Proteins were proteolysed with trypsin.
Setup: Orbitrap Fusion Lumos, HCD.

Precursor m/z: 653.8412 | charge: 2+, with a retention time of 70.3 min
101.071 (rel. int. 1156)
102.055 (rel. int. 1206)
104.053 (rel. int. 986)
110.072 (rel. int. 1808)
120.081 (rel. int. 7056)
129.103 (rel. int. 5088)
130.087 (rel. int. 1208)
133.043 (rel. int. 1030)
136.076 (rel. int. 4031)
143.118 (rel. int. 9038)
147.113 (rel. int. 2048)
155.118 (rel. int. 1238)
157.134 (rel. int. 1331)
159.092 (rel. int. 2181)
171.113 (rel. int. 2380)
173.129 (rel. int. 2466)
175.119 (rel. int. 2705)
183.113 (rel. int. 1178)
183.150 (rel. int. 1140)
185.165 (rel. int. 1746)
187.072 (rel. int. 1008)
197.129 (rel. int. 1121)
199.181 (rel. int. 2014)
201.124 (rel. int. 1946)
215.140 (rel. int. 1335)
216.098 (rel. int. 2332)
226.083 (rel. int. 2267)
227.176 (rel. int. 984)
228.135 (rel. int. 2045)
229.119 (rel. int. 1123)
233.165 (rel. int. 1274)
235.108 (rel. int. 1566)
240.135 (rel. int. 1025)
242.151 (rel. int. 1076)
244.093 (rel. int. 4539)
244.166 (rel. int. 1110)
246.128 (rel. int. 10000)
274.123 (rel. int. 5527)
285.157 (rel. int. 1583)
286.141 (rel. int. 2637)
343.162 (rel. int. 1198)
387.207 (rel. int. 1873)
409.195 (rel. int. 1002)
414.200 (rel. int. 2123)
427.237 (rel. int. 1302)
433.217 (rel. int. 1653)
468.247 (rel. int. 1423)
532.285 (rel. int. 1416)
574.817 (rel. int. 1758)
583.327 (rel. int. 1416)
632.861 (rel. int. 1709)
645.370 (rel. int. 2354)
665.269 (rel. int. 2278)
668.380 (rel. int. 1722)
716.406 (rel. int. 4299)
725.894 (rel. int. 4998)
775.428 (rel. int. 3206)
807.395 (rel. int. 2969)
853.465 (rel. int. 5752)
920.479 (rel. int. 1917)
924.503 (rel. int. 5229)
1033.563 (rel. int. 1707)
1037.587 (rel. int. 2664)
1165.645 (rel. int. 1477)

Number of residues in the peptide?
11 residues long.

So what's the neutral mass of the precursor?
Mass (neutral) 1305.668 Da, computed as (m/z − 1.00728) × 2.

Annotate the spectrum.
147.11 y1, 409.20 y3, 807.40 y7, 920.48 y8, 1033.56 y9, 274.12 b2, 387.21 b3, 129.10 y1-H2O, 130.09 y1-NH3, 133.04 a1, 246.13 a2, 104.05 imm M

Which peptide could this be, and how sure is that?
C[Carbamidomethyl]IIIGPMIMMK
Certainty: secure
Next best: n/a

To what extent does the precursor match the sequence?
The deviation from the calculated m/z of 653.8413 is -0.2 ppm.